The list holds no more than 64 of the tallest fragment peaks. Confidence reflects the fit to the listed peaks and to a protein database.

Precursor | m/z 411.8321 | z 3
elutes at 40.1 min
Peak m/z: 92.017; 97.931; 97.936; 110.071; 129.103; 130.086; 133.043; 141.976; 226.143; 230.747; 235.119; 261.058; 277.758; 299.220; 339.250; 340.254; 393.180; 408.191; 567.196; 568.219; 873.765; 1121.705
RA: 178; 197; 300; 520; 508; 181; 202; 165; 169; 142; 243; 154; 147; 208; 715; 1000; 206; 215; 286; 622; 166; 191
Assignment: HPGC(+57.02)DVC(+57.02)TC(+57.02)K (prob. 90%)
Modifications: carbamidomethylation on C4, carbamidomethylation on C7 and carbamidomethylation on C9
Molecular formula: C47H76N16O17S3
Monoisotopic mass: 1232.4736 Da
Precursor error: +0.7 ppm
Matched intensity: 41%
Bonds covered: 4 of 9
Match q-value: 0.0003
Source protein: VWFC domain-containing protein (NEMVEDRAFT_v1g203613, A7RXH8)
Protein's organism: Nematostella vectensis
Peak assignments:
imm. H	110.071
y1-H2O	129.103
y1-NH3	130.086
imm. C(cam)	133.043
b2	235.119
y3	408.191
b5	567.196
y4	568.219

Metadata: Sample from Nematostella vectensis. Protease: trypsin. Instrument = Q Exactive; fragmentation = HCD.